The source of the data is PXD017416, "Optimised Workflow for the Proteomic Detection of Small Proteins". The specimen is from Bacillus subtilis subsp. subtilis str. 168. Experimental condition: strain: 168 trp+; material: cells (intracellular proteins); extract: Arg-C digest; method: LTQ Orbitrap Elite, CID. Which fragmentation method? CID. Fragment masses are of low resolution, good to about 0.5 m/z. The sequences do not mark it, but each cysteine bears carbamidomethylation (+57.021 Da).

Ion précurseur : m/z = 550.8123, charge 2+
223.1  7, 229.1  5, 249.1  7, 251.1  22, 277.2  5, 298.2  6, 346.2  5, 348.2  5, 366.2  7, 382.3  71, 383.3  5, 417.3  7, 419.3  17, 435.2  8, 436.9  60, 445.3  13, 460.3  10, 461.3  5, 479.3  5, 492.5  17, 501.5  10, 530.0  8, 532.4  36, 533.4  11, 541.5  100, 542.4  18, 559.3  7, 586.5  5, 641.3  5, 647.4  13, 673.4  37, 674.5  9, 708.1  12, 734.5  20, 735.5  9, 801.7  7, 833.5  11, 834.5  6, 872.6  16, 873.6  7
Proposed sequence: VEAKNVWVR
Conf.: 99%
Chemical formula: C50H81N15O13 | Precursor mass error: -3.4 ppm | Source protein: DNA-directed RNA polymerase subunit beta (rpoB, P37870) | Protein positions: 685-693 | Observed mass: 1099.610 Da
Ions assigned: 460.3 is y_3; 559.3 is y_4; 673.4 is y_5; 801.7 is y_6; 872.6 is y_7; 436.9 is y_7++; 501.5 is y_8++; 229.1 is b_2; 641.3 is b_6; 492.5 is y_8-H2O++; 541.5 is precursor-H2O++; 674.5 is y_5 M+1; 873.6 is y_7 M+1